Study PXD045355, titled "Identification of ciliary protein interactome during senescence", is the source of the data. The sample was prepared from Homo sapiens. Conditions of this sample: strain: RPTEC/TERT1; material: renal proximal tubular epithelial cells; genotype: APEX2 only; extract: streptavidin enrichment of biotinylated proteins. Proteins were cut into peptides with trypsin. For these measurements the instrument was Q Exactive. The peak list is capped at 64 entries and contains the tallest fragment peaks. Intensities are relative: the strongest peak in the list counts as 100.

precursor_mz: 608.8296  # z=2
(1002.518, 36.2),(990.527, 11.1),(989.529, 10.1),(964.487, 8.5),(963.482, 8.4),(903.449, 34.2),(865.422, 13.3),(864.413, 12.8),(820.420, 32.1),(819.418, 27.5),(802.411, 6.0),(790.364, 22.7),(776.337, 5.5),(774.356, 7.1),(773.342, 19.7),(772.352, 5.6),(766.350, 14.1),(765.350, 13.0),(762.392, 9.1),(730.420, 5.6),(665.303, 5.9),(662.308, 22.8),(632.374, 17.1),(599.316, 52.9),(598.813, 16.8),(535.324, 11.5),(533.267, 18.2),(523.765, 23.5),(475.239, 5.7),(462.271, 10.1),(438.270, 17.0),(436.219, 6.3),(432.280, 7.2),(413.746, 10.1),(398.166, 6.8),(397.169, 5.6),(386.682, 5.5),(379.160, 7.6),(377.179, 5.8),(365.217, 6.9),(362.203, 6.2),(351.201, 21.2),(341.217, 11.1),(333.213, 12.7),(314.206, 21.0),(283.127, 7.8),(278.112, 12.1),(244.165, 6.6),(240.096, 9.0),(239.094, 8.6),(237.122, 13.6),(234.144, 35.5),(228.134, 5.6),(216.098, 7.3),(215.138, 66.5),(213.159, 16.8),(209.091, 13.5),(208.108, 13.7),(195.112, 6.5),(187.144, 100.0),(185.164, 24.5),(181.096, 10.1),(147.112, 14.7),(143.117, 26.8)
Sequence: TIVLQEGNSQK
Conf.: high, 99%
Elemental formula: C51H89N15O19 | Precursor error: -1.0 ppm | Intensity explained: 37% | Bond coverage: 7 of 10 | Protein: Kinetochore protein Nuf2 (NUF2, Q9BZD4) | Species: Homo sapiens | Measured neutral mass: 1215.645 Da | Residues whose order the peaks leave open: T1-I2, G7-N8, S9-Q10
Peaks accounted for: y1 = 147.11, a2 = 187.14, b2 = 215.14, b3 = 314.21, internal VLQ = 341.22, y3 = 362.20, y7-H2O^2+ = 386.68, y5 = 533.27, y6 = 662.31, y7-H2O = 772.35, y7-NH3 = 773.34, y7 = 790.36, y8 = 903.45, y9 = 1002.52